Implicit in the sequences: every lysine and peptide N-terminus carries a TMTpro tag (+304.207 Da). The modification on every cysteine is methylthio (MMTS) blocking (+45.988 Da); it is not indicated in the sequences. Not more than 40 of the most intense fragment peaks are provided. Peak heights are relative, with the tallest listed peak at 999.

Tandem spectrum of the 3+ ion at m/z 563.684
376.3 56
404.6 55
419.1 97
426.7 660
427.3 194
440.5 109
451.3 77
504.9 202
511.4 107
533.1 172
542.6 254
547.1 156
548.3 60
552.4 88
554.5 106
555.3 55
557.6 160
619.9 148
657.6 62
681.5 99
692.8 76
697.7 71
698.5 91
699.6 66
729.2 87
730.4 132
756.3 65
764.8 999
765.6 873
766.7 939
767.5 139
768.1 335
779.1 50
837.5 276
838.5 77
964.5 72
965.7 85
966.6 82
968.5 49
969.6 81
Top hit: AKAETEK
Estimated probability: 90%
PTMs: only the fixed ones | Elemental formula: C56[13C]21H132N12[15N]6O22 | Theoretical neutral mass: 1688.0290 Da | Intensity explained: 10% | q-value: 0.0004 | Protein: Treacle protein (TCOF1, Q13428) | Residues: 125-131 | Species: Homo sapiens | Observed mass: 1688.030 Da | Order not fixed by the main ion series: K2-A3, T5-E6
Labelled peaks:
| m/z | ion |
|---|---|
| 376.3 | b1 |
| 440.5 | b3²⁺ |
| 451.3 | y1 |
| 504.9 | b4²⁺ |
| 619.9 | b6²⁺ |
| 657.6 | y6²⁺ |
| 681.5 | y3 |

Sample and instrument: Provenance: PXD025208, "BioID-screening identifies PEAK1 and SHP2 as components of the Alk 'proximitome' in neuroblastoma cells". Biological source: Homo sapiens. Sample details: strain: neuroblastoma cell line expressing inducible ALK-BirA*; material: cells; extract: streptavidin pull-down of biotinylated proteins. enzyme=trypsin. How were the spectra acquired? On Orbitrap Fusion Lumos, using CID. Fragments were measured at unit resolution, so match them within 0.5 m/z.